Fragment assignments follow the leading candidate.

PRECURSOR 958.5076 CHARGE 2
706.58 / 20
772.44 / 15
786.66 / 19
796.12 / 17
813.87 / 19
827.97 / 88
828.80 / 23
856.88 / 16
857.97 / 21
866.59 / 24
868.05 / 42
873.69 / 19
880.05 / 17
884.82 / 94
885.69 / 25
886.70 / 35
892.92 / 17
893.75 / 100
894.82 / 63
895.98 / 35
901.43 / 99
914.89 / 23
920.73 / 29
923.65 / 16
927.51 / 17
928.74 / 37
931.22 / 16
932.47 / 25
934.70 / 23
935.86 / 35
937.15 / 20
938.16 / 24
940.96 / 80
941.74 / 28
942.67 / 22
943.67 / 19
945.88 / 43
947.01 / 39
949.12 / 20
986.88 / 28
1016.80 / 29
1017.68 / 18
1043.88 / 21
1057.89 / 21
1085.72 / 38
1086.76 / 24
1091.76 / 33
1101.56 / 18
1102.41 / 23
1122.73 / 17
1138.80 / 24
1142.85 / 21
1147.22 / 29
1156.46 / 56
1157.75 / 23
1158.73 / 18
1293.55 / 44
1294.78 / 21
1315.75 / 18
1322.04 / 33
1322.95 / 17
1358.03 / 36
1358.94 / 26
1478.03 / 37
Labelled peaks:
| m/z | ion |
|---|---|
| 873.69 | y8 |
| 1091.76 | y10 +AF |
| 1322.04 | y12 +TE |
| 1478.03 | y14 +GV |
| 796.12 | y15^2 +L |
| 901.43 | y17^2 +PI |
| 1043.88 | b10 |
| 1138.80 | b11-18 |
| 1322.95 | y12 13C |
Call: DPILGVTEAFLADSDPKK
Confidence in the match: very high
Mods: none
Elemental formula: C86H138N20O29
Theoretical neutral mass: 1914.9939 Da
Intensity explained: 15%
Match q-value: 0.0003

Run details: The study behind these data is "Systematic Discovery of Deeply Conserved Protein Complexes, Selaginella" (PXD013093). Biological source: Selaginella moellendorffii. Conditions of this sample: run type: fraction series; material: green tissue; extract: native protein extract, size exclusion chromatography; fraction: SEC fraction 30. The protease used was trypsin. The spectra were recorded on Orbitrap Fusion Lumos. Fragment masses are of low resolution, good to about 0.5 m/z.